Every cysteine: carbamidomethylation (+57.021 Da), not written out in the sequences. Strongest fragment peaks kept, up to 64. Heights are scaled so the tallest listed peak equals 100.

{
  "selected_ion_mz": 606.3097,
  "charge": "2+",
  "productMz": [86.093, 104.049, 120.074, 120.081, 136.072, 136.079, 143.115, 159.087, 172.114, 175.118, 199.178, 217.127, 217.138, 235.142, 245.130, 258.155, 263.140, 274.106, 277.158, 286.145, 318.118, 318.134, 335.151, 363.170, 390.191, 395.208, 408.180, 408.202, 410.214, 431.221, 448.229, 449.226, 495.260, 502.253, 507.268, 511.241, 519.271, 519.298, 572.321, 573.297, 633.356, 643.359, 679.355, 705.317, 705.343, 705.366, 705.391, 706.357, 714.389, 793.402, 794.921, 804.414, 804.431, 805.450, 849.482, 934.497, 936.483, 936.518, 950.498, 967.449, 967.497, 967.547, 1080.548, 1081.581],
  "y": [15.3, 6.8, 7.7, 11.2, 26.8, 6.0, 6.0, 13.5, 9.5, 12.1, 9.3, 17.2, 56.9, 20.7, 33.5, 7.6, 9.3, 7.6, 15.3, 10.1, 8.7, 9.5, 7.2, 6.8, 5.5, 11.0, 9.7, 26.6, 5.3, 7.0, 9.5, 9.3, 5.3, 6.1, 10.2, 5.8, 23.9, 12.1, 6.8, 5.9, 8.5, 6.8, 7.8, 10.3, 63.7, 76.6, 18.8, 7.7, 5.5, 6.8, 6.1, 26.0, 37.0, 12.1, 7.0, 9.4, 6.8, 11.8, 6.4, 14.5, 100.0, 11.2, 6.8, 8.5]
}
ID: MLYVWALCR
Assignment confidence: very high, 99%
Other contenders: nothing close
Mods: only the fixed ones
Chemical formula: C56H86N14O12S2
Calculated mass: 1210.5991 Da
Precursor error: +4.7 ppm
Explained intensity: 48%
Backbone bonds with an ion: 8 of 8
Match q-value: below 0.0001
Source protein: Mitochondrial import inner membrane translocase subunit TIM44 (TIMM44, O43615)
Position in protein: 419-427
Precursor neutral mass: 1210.605 Da
Order not fixed by the main ion series: none
Matched peaks:
175.12 → y1 +R
335.15 → y2 +C
448.23 → y3 +L
519.27 → y4 +A
705.34 → y5 +W
804.41 → y6 +V
967.50 → y7 +Y
1080.55 → y8 +L
245.13 → b2 +ML
408.20 → b3 +Y
507.27 → b4 +V
318.12 → y2-NH3
502.25 → y4-NH3
390.19 → b3-H2O
217.14 → a2
235.14 → int(YV-CO)
263.14 → int(YV)
86.09 → imm(L/I)
136.07 → imm(Y)

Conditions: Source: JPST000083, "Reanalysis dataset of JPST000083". Sample organism: Homo sapiens. iPSC protein digest analysed without prefractionation on a two-meter monolithic silica C18 capillary column coupled to a TripleTOF 5600; data searched with ProteinPilot, X!Tandem and Comet against UniProt/Swiss-Prot human. Sample conditions: strain: 414C2 induced pluripotent stem cell line; material: cells. Digestion of the proteins employed trypsin. Instrument: TripleTOF 5600.